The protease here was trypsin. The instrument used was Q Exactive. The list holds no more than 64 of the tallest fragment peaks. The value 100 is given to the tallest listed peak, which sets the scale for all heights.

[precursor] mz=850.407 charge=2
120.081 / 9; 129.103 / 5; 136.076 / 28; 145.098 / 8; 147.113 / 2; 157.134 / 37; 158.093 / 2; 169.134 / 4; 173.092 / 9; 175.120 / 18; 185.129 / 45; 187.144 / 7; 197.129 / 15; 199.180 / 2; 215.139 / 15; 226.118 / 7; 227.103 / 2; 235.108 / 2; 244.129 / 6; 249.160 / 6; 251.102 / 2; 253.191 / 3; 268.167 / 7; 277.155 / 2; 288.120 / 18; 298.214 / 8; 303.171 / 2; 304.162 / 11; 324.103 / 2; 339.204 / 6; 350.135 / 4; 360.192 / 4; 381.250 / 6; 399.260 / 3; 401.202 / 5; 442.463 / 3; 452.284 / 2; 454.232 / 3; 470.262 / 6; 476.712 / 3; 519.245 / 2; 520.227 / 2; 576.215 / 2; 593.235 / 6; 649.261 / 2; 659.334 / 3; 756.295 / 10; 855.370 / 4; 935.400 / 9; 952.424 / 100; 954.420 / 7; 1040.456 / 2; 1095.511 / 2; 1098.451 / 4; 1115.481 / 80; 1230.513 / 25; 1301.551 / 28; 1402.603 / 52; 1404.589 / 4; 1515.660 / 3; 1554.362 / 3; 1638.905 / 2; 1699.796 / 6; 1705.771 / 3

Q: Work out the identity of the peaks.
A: Imm-Y 136.08; internal-TA-CO 145.10; a2 157.13; y1-NH3 158.09; internal-PV-CO 169.13; internal-TA 173.09; y1 175.12; b2 185.13; internal-IT-CO 187.14; internal-PV 197.13; internal-IT 215.14; internal-TAD 288.12; b3 298.21; y2 304.16; internal-YC[Carbamidomethyl] 324.10; internal-ADY 350.14; internal-YPV 360.19; b4-H2O 381.25; b4 399.26; internal-ITAD 401.20; b5-H2O 452.28; y7^2+ 476.71; internal-PVYC[Carbamidomethyl] 520.23; y4-NH3 576.22; y4 593.24; y5 756.30; y6 855.37; y7-NH3 935.40; y7 952.42; y8-NH3 1098.45; y8 1115.48; y9 1230.51; y10 1301.55; y11 1402.60; y12 1515.66; precursor 1699.80

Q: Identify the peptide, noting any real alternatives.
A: ALITADYPVYC[Carbamidomethyl]EER
Confidence: confident, 99%
Alternative assignments: none in contention